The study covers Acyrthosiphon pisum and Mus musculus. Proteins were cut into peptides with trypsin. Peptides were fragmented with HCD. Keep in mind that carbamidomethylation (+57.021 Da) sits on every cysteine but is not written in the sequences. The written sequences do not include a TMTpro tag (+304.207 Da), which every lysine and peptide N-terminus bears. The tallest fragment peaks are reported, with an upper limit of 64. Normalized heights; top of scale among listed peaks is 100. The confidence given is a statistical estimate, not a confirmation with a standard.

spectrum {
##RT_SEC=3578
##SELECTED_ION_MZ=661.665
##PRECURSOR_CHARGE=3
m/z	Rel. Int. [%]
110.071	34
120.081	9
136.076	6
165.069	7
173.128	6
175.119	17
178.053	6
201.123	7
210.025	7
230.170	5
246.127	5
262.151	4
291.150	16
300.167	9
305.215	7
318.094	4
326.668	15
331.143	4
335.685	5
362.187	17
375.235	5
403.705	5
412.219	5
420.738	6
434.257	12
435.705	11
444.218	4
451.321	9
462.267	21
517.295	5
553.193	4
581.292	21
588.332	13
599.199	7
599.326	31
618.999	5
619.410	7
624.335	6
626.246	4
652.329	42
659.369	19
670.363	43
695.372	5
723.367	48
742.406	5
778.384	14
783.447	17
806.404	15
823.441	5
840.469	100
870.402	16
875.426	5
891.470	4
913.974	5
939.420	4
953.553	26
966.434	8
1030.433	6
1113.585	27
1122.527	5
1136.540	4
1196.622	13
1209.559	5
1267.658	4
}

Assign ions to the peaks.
{"175.119": "y1", "262.151": "y2", "375.235": "y3", "462.267": "y4", "599.326": "y5", "300.167": "y5(2+)", "670.363": "y6", "335.685": "y6(2+)", "783.447": "y7", "840.469": "y8", "420.738": "y8(2+)", "953.553": "y9", "1113.585": "y10", "434.257": "b1", "581.292": "b2", "652.329": "b3", "723.367": "b4", "870.402": "b5", "1030.433": "b6", "823.441": "y8-NH3", "1196.622": "y11-CH4SO", "1267.658": "y12-CH4SO", "517.295": "b2-CH4SO", "588.332": "b3-CH4SO", "659.369": "b4-CH4SO", "806.404": "b5-CH4SO", "966.434": "b6-CH4SO", "1136.540": "b8-CH4SO", "624.335": "a3", "695.372": "a4", "173.128": "int SL-CO", "201.123": "int SL", "331.143": "int CLG", "110.071": "immonium H", "305.215": "cleaved tag"}

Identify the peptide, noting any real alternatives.
- EM[Oxidation]AAM[Oxidation]CLGLAHSLSR (99%)

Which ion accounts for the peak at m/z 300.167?
The ion at m/z 300.167 is y5(2+), corresponding to the last 5 residues (HSLSR), charge 2+.

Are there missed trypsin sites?
No site was missed.

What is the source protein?
Nucleolar protein 58 (Nop58, Q6DFW4, Mus musculus), residues 134 to 148.

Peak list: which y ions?
y1, y2, y3, y4, y5, y6, y7, y8, y9 and y10.